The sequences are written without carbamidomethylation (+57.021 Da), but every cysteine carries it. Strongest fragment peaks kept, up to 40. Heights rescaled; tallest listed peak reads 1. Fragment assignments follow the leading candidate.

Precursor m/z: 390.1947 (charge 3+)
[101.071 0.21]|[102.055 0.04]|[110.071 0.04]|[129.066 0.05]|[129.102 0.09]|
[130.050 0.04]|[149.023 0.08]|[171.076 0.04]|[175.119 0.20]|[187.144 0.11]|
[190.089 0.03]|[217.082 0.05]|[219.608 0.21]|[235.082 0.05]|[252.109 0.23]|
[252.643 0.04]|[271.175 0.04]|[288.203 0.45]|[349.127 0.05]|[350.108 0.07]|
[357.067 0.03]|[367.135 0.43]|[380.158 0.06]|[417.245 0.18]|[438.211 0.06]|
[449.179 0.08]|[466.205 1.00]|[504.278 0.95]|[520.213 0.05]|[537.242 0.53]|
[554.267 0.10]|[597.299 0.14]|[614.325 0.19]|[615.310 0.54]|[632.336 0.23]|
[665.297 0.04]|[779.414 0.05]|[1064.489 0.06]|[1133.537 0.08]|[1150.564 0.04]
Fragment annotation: [(175.12, "y(1)"), (288.20, "y(2)"), (417.25, "y(3)"), (504.28, "y(4)"), (252.64, "y(4)++"), (632.34, "y(5)"), (252.11, "b(2)"), (367.14, "b(3)"), (466.21, "b(4)"), (537.24, "b(5)"), (665.30, "b(6)"), (271.18, "y(2)-NH3"), (614.33, "y(5)-H2O"), (615.31, "y(5)-NH3"), (235.08, "b(2)-NH3"), (349.13, "b(3)-H2O"), (350.11, "b(3)-NH3"), (449.18, "b(4)-NH3"), (520.21, "b(5)-NH3"), (438.21, "a(4)"), (217.08, "internal-SE"), (101.07, "imm Q"), (102.06, "imm E"), (110.07, "imm H")]
Sequence: NHDVAQSEIR, confident
Calculated monoisotopic mass: 1167.5632 Da | Error: -0.8 ppm | Intensity explained: 83% | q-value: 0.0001 | Protein match: Probable E3 ubiquitin-protein ligase HERC1 (HERC1, Q15751) | Residues: 2495-2504 | Protein's organism: Homo sapiens

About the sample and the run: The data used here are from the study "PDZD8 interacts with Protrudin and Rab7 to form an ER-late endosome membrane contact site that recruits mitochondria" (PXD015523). The sample was obtained from Homo sapiens. Sample details: strain: HCT116; material: cells; treatment: DSP crosslinking; extract: immunoprecipitation, on-bead tryptic digest. The protease here was trypsin. Spectrometer: Q Exactive Plus. Multiply charged fragments may be listed at their singly charged m/z, since the data were charge-deconvoluted.